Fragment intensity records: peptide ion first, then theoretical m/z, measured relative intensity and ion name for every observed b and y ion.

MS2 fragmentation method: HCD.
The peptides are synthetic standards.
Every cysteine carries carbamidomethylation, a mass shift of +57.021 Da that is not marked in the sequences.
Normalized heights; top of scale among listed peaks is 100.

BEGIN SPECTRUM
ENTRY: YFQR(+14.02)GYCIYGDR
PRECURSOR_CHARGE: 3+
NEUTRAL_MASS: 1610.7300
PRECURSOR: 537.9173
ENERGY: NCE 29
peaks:
175.119  11 <y1+>
255.619  3 <y4++>
311.139  7 <b2+>
347.167  22 <y3+>
392.176  3 <y6++>
495.219  7 <b7++>
510.231  75 <y4+>
587.277  9 <y9++>
623.315  28 <y5+>
651.306  100 <y10++>
666.336  3 <b5+>
724.841  72 <y11++>
783.345  11 <y6+>
829.399  9 <b6+>
989.430  17 <b7+>
1102.514  3 <b8+>
END SPECTRUM

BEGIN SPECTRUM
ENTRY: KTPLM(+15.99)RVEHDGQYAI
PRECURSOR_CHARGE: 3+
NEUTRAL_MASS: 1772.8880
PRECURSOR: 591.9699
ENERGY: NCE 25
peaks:
132.102  31 <y1+>
203.139  31 <y2+>
230.150  10 <b2+>
366.202  6 <y3+>
486.271  1 <b8++>
554.800  4 <b9++>
612.314  7 <b10++>
640.824  7 <b11++>
704.854  91 <b12++>
772.880  53 <y13++>
786.385  100 <b13++>
821.904  93 <b14++>
823.404  19 <y14++>
END SPECTRUM

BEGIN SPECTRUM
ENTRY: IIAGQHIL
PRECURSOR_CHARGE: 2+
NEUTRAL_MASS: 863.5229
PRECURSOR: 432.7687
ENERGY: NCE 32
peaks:
132.102  4 <y1+>
227.175  46 <b2+>
245.186  6 <y2+>
298.213  2 <b3+>
376.227  2 <y7++>
382.245  64 <y3+>
510.303  4 <y4+>
567.325  21 <y5+>
620.352  33 <b6+>
638.362  100 <y6+>
733.436  2 <b7+>
751.446  23 <y7+>
END SPECTRUM

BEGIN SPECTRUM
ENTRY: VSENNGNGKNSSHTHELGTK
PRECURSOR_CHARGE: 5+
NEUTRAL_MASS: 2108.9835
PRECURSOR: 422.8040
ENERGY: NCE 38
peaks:
147.113  100 <y1+>
187.108  24 <b2+>
248.160  47 <y2+>
305.182  89 <y3+>
342.687  16 <y6++>
393.211  13 <y7++>
418.266  93 <y4+>
430.193  5 <b4+>
461.741  15 <y8++>
547.309  51 <y5+>
548.773  16 <y10++>
605.794  31 <y11++>
684.367  55 <y6+>
698.352  13 <y13++>
785.415  55 <y7+>
922.474  13 <y8+>
1009.506  5 <y9+>
1096.538  7 <y10+>
1210.581  7 <y11+>
END SPECTRUM

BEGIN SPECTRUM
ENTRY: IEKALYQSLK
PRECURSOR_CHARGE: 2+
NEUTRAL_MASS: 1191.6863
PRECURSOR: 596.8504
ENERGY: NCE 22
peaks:
147.113  9 <y1+>
243.134  24 <b2+>
260.197  3 <y2+>
347.229  8 <y3+>
371.229  9 <b3+>
442.266  13 <b4+>
475.287  8 <y4+>
475.787  100 <y8++>
540.308  26 <y9++>
555.350  10 <b5+>
638.351  25 <y5+>
718.413  5 <b6+>
751.435  22 <y6+>
822.472  55 <y7+>
846.472  3 <b7+>
933.504  3 <b8+>
950.567  35 <y8+>
1046.588  8 <b9+>
1079.609  5 <y9+>
END SPECTRUM

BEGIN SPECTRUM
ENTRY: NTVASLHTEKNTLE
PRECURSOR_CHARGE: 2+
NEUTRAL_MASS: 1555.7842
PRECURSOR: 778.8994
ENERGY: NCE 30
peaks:
148.060  50 <y1+>
216.098  100 <b2+>
315.166  50 <b3+>
541.285  50 <b10++>
586.320  25 <b6+>
648.831  25 <b12++>
705.373  100 <b13++>
834.420  25 <y7+>
953.469  50 <b9+>
971.479  75 <y8+>
1171.595  50 <y10+>
1242.632  25 <y11+>
END SPECTRUM

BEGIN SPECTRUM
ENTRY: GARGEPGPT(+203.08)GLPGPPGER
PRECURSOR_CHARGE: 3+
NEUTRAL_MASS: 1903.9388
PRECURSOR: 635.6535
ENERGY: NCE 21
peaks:
278.148  1 <y5++>
355.185  65 <y7++>
361.683  1 <b8++>
411.727  1 <y8++>
471.231  5 <b5+>
555.289  4 <y5+>
612.310  5 <y6+>
625.305  2 <b7+>
709.363  100 <y7+>
717.865  3 <y13++>
879.468  3 <y9+>
1196.591  5 <b11+>
END SPECTRUM

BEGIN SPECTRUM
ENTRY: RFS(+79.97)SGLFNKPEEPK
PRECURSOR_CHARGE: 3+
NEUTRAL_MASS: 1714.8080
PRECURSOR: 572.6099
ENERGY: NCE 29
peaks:
147.113  10 <y1+>
244.166  92 <y2+>
300.155  10 <y5++>
304.177  10 <b2+>
364.203  8 <y6++>
421.224  6 <y7++>
494.759  12 <y8++>
502.251  3 <y4+>
599.304  100 <y5+>
607.790  2 <b10++>
615.229  15 <b5+>
623.327  10 <y11++>
672.311  4 <b11++>
727.398  13 <y6+>
728.313  48 <b6+>
736.832  21 <b12++>
785.359  2 <b13++>
841.441  21 <y7+>
875.381  21 <b7+>
988.510  9 <y8+>
989.424  18 <b8+>
1117.519  4 <b9+>
END SPECTRUM

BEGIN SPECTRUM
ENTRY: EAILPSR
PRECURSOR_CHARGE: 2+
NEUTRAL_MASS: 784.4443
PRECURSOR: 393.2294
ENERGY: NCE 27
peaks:
175.119  6 <y1+>
201.087  10 <b2+>
236.648  3 <y4++>
262.151  2 <y2+>
314.171  4 <b3+>
359.204  100 <y3+>
472.288  31 <y4+>
585.372  16 <y5+>
656.409  2 <y6+>
END SPECTRUM

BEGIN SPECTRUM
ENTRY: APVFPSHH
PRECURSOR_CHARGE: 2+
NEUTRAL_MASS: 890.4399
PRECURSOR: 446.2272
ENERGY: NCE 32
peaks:
156.077  74 <y1+>
169.097  62 <b2+>
268.166  24 <b3+>
293.136  25 <y2+>
380.168  20 <y3+>
410.709  20 <y7++>
477.220  100 <y4+>
624.289  72 <y5+>
723.357  28 <y6+>
END SPECTRUM

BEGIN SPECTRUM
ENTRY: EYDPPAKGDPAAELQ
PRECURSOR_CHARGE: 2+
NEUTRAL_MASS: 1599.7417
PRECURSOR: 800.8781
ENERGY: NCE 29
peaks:
147.076  100 <y1+>
260.160  79 <y2+>
293.113  7 <b2+>
389.203  5 <y3+>
408.140  10 <b3+>
460.240  4 <y4+>
505.193  1 <b4+>
535.743  2 <b10++>
571.262  7 <b11++>
597.312  17 <y12++>
602.246  1 <b5+>
606.780  10 <b12++>
628.330  9 <y6+>
671.302  13 <b13++>
673.283  3 <b6+>
727.844  2 <b14++>
801.378  3 <b7+>
858.399  1 <b8+>
928.473  1 <y9+>
973.426  11 <b9+>
1096.563  5 <y11+>
1141.516  5 <b11+>
1193.616  14 <y12+>
1212.553  9 <b12+>
1308.643  2 <y13+>
1341.596  25 <b13+>
1454.680  8 <b14+>
END SPECTRUM

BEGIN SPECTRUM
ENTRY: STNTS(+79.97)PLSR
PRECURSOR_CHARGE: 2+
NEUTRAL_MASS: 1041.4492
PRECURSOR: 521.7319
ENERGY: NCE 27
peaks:
175.119  22 <y1+>
189.087  64 <b2+>
262.151  23 <y2+>
303.130  9 <b3+>
370.671  5 <y6++>
375.235  5 <y3+>
404.178  5 <b4+>
427.692  43 <y7++>
472.288  100 <y4+>
478.216  16 <y8++>
639.286  42 <y5+>
740.334  49 <y6+>
854.377  79 <y7+>
END SPECTRUM